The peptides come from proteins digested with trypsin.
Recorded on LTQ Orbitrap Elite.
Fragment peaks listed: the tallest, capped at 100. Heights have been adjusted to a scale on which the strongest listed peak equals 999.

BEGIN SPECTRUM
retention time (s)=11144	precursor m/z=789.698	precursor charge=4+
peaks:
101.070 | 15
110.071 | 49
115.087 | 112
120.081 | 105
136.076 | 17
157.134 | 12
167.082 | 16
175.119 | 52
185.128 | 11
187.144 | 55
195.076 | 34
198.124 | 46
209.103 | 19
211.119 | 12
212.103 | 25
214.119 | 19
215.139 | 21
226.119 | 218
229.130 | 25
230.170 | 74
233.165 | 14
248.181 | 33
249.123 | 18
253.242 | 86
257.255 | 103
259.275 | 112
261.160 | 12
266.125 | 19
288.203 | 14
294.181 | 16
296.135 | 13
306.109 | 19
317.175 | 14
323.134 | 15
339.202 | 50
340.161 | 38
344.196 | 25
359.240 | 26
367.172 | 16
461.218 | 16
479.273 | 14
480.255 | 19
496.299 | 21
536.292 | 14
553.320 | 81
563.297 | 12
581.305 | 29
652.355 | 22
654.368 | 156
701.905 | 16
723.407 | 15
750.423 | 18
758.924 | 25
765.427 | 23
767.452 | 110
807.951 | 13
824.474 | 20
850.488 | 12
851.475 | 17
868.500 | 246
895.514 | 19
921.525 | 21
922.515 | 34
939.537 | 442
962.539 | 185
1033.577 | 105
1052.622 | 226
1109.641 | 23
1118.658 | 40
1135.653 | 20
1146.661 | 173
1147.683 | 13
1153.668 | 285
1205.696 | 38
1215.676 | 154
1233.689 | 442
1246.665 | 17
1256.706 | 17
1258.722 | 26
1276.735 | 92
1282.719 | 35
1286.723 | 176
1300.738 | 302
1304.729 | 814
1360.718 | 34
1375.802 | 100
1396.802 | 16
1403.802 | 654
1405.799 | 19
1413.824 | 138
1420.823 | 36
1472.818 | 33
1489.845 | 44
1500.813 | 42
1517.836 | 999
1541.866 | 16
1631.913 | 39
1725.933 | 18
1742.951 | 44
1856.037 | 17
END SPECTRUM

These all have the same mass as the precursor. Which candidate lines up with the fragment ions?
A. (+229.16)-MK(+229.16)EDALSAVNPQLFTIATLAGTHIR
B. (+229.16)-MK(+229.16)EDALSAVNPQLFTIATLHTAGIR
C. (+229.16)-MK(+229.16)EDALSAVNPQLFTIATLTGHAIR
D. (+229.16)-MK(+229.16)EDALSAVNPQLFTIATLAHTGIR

C, sequence (+229.16)-MK(+229.16)EDALSAVNPQLFTIATLTGHAIR.

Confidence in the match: near certain, 99%
Marked peaks: 175.12 y1, 288.20 y2, 359.24 y3, 496.30 y4, 553.32 y5, 654.37 y6, 767.45 y7, 868.50 y8, 939.54 y9, 1052.62 y10, 1153.67 y11, 1300.74 y12, 1413.82 y13, 962.54 b4, 1033.58 b5, 1146.66 b6, 1233.69 b7, 1304.73 b8, 1403.80 b9, 1517.84 b10, 807.95 b11²⁺, 1742.95 b12, 1856.04 b13, 479.27 y4-NH3, 536.29 y5-NH3, 750.42 y7-NH3, 850.49 y8-H2O, 851.48 y8-NH3, 921.53 y9-H2O, 922.52 y9-NH3, 1135.65 y11-H2O, 1282.72 y12-H2O, 1396.80 y13-NH3, 1215.68 b7-H2O, 1286.72 b8-H2O, 1500.81 b10-NH3, 1725.93 b12-NH3, 1118.66 a6, 1205.70 a7, 1276.74 a8, 1375.80 a9, 1489.85 a10, 157.13 int(AL-CO), 185.13 int(AL), 187.14 int(TI-CO), 198.12 int(PQ-CO), 209.10 int(HA), 212.10 int(NP), 214.12 int(VN), 215.14 int(TI), 226.12 int(PQ), 233.17 int(LF-CO), 249.12 int(FT), 261.16 int(LF), 266.13 int(GHA), 296.14 int(TGH), 339.20 int(PQL), 340.16 int(NPQ), 367.17 int(TGHA), 101.07 immonium Q, 110.07 immonium H, 120.08 immonium F, 230.17 intact tag